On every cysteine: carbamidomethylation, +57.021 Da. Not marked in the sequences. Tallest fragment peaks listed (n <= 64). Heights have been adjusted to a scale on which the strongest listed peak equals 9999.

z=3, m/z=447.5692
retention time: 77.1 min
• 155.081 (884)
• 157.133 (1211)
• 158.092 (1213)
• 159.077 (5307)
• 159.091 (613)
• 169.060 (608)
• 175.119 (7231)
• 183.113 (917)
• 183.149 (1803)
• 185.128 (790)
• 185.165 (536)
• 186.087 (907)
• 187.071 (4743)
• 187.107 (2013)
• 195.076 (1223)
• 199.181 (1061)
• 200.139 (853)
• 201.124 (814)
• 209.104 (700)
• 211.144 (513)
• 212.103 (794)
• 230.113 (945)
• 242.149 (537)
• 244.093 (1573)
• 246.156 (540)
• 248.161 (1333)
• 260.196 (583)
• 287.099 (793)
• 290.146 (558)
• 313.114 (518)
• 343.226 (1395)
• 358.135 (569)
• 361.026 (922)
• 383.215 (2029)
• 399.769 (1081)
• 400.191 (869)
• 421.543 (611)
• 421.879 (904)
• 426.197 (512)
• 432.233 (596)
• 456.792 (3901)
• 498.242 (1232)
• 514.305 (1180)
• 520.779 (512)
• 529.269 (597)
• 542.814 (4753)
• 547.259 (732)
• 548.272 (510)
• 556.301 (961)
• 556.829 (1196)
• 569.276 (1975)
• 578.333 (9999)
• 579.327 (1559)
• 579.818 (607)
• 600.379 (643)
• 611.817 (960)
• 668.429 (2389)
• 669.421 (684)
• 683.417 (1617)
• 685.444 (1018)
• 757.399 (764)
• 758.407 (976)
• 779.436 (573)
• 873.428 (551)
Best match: TQANFDRLFTK (0.90)
Modifications: none
Formula: C60H93N17O18
Precursor mass error: -2.0 ppm
Backbone bonds with an ion: 4 of 10
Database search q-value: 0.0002
Species: Ruegeria pomeroyi
Peak identities: 248.16 [y2]; 779.44 [y6]; 520.78 [y8++]; 556.30 [y9++]; 230.11 [b2]; 611.82 [y10-NH3++]; 212.10 [b2-H2O]
Probable second peptide in the scan: IDQRFPLDQVADAHR (4+), giving 175.12 [y1]; 383.22 [y3]; 498.24 [y4]; 569.28 [y5]; 757.40 [b6]

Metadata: Organisms in this study: Alteromonas macleodii and Ruegeria pomeroyi DSS-3. Experimental condition: strain: DSS-3; material: cells; medium: glucose + acetate. The digest was prepared with trypsin. The experiment used Orbitrap Fusion as its mass spectrometer.